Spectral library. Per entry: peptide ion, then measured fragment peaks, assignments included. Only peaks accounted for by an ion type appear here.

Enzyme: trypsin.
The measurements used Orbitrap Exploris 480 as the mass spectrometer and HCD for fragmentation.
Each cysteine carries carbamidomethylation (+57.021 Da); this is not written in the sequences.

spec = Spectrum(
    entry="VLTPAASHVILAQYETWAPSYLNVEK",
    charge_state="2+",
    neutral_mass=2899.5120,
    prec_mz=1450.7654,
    ions={213.159: (7, "b2"), 240.134: (6, "internal PAA"), 276.155: (7, "y2"), 314.207: (5, "b3"), 348.155: (7, "internal PSY"), 375.224: (7, "y3"), 461.241: (4, "internal PSYL"), 464.222: (5, "internal PAASH"), 489.267: (22, "y4"), 563.293: (11, "internal PAASHV"), 575.282: (10, "internal PSYLN"), 602.351: (14, "y5"), 674.350: (14, "internal PSYLNV"), 749.431: (10, "a8"), 759.415: (13, "b8-H2O"), 765.414: (10, "y6"), 777.426: (28, "b8"), 848.498: (10, "a9"), 852.445: (5, "y7"), 858.487: (5, "b9-H2O"), 876.494: (45, "b9"), 931.486: (5, "y8-H2O"), 932.477: (11, "y8-NH3"), 949.498: (100, "y8"), 989.577: (37, "b10"), 1020.535: (37, "y9"), 1102.661: (29, "b11"), 1173.701: (21, "b12"), 1206.617: (13, "y10"), 1294.168: (14, "y23^2+"), 1301.755: (16, "b13"), 1307.662: (14, "y11"), 1436.714: (11, "y12"), 1441.762: (7, "precursor-H2O^2+"), 1464.819: (9, "b14"), 1593.867: (13, "b15"), 1599.769: (14, "y13"), 1676.900: (6, "b16-H2O"), 1694.918: (8, "b16"), 1710.812: (6, "y14-NH3"), 1727.835: (12, "y14"), 1798.866: (21, "y15"), 1853.004: (4, "a17"), 1862.978: (7, "b17-H2O"), 1880.988: (11, "b17"), 1911.951: (17, "y16"), 1934.019: (4, "b18-H2O"), 1952.031: (30, "b18"), 2025.037: (16, "y17")}
)
Confidence: almost certain, 99%

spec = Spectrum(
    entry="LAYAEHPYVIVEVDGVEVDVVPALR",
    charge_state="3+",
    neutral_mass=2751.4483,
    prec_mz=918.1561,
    ions={136.076: (66, "imm. Y"), 157.134: (13, "a2"), 175.119: (43, "y1"), 185.128: (15, "b2"), 185.164: (15, "internal VI-CO"), 201.123: (34, "internal VE-CO"), 211.108: (13, "internal VE-H2O"), 213.160: (15, "internal VI"), 229.118: (40, "internal VE"), 272.126: (20, "internal VDG"), 401.164: (14, "internal EVDG"), 439.268: (20, "y4-NH3"), 443.212: (12, "internal VEVD"), 456.293: (82, "y4"), 522.759: (12, "b9^2+"), 555.362: (40, "y5"), 579.304: (14, "b10^2+"), 628.840: (15, "b11^2+"), 654.432: (52, "y6"), 657.336: (13, "a6"), 685.329: (34, "b6"), 693.362: (12, "b12^2+"), 769.458: (94, "y7"), 868.526: (73, "y8"), 945.449: (17, "b8"), 997.568: (100, "y9"), 1044.519: (78, "b9"), 1153.658: (32, "y11"), 1157.601: (86, "b10"), 1256.668: (43, "b11"), 1268.684: (52, "y12"), 1367.752: (13, "y13"), 1385.711: (54, "b12"), 1484.779: (16, "b13"), 1656.843: (14, "b15")}
)
Confidence: almost certain, 99%

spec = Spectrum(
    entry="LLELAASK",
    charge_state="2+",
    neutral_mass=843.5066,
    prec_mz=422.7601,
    ions={129.102: (15, "y1-H2O"), 130.087: (4, "y1-NH3"), 147.113: (12, "y1"), 159.077: (2, "internal AS"), 185.129: (3, "internal LA"), 199.180: (100, "a2"), 215.139: (15, "internal LE-CO"), 216.134: (8, "y2-H2O"), 225.123: (3, "internal LE-H2O"), 227.175: (27, "b2"), 230.114: (2, "internal AAS"), 234.144: (35, "y2"), 243.134: (21, "internal LE"), 256.164: (3, "internal LAA"), 287.173: (4, "y3-H2O"), 296.160: (11, "internal ELA-H2O"), 305.181: (32, "y3"), 314.170: (18, "internal ELA"), 343.195: (2, "internal LAAS"), 356.218: (8, "b3"), 357.215: (2, "y7-H2O^2+"), 358.208: (3, "y4-H2O"), 376.219: (30, "y4"), 385.207: (8, "internal ELAA"), 427.256: (2, "internal LELA"), 471.296: (2, "y5-H2O"), 489.302: (31, "y5"), 600.334: (19, "y6-H2O"), 618.345: (83, "y6"), 731.429: (41, "y7")}
)
Confidence: almost certain, 99%

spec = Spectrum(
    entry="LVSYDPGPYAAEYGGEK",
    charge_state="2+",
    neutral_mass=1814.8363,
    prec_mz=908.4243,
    ions={129.102: (15, "y1-H2O"), 130.086: (7, "y1-NH3"), 136.076: (40, "imm. Y"), 147.112: (13, "y1"), 185.165: (74, "a2"), 213.159: (51, "b2"), 278.114: (9, "internal YGG"), 282.181: (14, "b3-H2O"), 300.194: (17, "b3"), 366.129: (31, "internal SYD"), 390.199: (9, "y4"), 486.231: (9, "internal PGPYA"), 542.750: (11, "y10^2+"), 553.259: (19, "y5"), 557.272: (8, "internal PGPYAA"), 619.789: (30, "y12^2+"), 677.297: (7, "y13^2+"), 753.340: (18, "y7"), 824.379: (22, "y8"), 829.404: (17, "b8"), 1084.495: (20, "y10"), 1141.510: (23, "y11"), 1238.570: (100, "y12"), 1353.587: (17, "y13"), 1603.670: (10, "y15")}
)
Confidence: almost certain, 99%